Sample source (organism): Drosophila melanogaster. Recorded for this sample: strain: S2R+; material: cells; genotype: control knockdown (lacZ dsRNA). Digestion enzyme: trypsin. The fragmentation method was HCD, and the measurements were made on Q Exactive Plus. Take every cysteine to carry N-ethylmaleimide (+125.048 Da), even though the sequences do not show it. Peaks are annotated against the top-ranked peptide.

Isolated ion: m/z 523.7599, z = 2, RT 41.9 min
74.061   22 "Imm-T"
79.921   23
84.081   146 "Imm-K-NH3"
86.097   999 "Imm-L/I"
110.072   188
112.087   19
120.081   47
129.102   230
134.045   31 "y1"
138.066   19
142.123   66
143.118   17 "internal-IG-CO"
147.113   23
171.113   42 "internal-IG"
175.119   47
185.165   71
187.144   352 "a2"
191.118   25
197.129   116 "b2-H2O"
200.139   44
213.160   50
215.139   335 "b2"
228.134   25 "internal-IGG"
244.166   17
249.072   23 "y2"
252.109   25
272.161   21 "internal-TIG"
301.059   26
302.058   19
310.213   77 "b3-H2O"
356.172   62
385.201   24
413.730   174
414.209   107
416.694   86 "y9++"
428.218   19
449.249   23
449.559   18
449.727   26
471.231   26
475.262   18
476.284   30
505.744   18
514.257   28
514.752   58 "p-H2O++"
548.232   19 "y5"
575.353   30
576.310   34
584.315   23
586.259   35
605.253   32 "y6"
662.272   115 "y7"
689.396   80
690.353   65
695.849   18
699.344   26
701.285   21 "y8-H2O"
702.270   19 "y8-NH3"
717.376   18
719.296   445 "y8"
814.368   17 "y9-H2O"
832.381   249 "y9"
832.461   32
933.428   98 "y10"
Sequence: ITIGGGGNKDD
Estimated confidence: 99%
Chemical formula: C42H71N13O18; Share of listed intensity explained: 64%; Bonds covered: 8 of 10; Source protein: Endoplasmic reticulum transmembrane protein (Dmel\CG13887, Q9W0M4); Location: 218-228; Observed mass: 1045.505 Da; Residues whose order the peaks leave open: G7-K9